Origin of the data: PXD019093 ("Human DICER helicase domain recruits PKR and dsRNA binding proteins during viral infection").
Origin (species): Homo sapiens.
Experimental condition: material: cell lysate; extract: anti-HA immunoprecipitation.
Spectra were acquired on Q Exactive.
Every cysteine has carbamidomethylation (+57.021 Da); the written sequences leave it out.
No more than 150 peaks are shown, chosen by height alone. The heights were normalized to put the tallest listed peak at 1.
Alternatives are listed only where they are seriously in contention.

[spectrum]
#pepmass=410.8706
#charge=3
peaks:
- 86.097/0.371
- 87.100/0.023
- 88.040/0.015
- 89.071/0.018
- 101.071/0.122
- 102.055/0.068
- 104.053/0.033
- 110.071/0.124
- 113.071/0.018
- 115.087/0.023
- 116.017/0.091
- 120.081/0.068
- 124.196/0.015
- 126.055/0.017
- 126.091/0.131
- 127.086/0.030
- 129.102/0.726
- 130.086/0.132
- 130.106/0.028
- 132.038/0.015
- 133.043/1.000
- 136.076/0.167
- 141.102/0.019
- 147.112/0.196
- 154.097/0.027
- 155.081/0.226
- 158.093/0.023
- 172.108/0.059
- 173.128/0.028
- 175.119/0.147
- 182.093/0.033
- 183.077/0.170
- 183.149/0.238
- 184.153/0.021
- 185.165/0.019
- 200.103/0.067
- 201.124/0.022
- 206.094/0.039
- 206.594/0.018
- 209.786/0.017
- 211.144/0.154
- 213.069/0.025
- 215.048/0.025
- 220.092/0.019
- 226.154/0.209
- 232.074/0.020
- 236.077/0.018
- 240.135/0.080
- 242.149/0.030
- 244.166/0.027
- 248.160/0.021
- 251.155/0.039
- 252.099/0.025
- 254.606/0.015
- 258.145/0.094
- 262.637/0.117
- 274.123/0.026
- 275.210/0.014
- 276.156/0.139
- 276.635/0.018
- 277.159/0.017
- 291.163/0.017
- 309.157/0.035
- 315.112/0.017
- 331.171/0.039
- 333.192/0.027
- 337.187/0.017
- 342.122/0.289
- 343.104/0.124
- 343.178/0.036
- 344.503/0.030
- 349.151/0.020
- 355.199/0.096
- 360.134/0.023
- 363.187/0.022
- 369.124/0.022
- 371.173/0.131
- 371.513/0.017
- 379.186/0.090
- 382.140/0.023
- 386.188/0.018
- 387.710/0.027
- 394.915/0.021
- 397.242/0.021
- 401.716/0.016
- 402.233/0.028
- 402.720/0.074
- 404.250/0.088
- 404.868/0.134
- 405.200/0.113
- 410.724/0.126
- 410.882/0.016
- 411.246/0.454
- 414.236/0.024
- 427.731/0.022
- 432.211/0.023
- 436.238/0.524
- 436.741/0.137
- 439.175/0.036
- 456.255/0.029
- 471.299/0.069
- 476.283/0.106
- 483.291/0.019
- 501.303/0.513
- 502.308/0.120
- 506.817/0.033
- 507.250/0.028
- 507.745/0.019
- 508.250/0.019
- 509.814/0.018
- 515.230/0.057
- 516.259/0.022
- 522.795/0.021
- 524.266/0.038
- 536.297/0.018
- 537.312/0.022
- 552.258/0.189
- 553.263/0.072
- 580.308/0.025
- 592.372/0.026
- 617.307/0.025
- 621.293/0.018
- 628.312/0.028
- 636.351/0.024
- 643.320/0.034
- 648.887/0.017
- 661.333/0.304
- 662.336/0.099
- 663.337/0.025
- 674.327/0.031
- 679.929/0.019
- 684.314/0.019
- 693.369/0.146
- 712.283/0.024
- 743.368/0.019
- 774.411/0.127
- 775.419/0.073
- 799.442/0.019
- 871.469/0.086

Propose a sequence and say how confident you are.
1) QACPLCPKEK - secure, 99%

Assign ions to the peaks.
133.043 (Imm-C(cam)) | 129.102 (y1-H2O) | 436.238 (y7^2+) | 501.303 (y4) | 86.097 (Imm-L/I) | 661.333 (y5) | 342.122 (b3-H2O) | 183.149 (int(PL-CO)) | 226.154 (int(PK)) | 147.112 (y1) | 552.258 (b5-H2O) | 183.077 (b2-NH3) | 211.144 (int(PL)) | 276.156 (y2) | 436.741 (y7^2+ M+1) | 404.868 (prec-H2O^3+) | 130.086 (y1-NH3) | 371.173 (int(CPL)) | 774.411 (y6) | 343.104 (b3-NH3) | 101.071 (a1) | 502.308 (y4 M+1) | 405.200 (prec-H2O^3+ M+1) | 662.336 (y5 M+1) | 355.199 (int(PKE)) | 258.145 (y2-H2O) | 404.250 (y3) | 871.469 (y7) | 775.419 (y6 M+1) | 553.263 (b5-H2O M+1) | 102.055 (Imm-E) | 200.103 (b2) | 172.108 (a2) | 515.230 (int(CPKE)) | 251.155 (y4^2+) | 331.171 (y5^2+) | 439.175 (b4-H2O) | 643.320 (y5-H2O) | 182.093 (b2-H2O) | 344.503 (y8^3+) | 242.149 (y4-H2O^2+) | 507.250 (y8-H2O^2+) | 130.106 (y1-H2O M+1) | 387.710 (y6^2+) | 274.123 (int(LC)) | 663.337 (y5 M+2) | 87.100 (Imm-L/I M+1) | 360.134 (b3) | 516.259 (y8^2+) | 184.153 (int(PL-CO) M+1) | 232.074 (int(AC)) | 508.250 (y8-NH3^2+ M+1) | 483.291 (y4-H2O) | 507.745 (y8-NH3^2+) | 386.188 (int(CPK)) | 277.159 (y2 M+1) | 337.187 (int(PKE-H2O)) | 291.163 (y7^3+)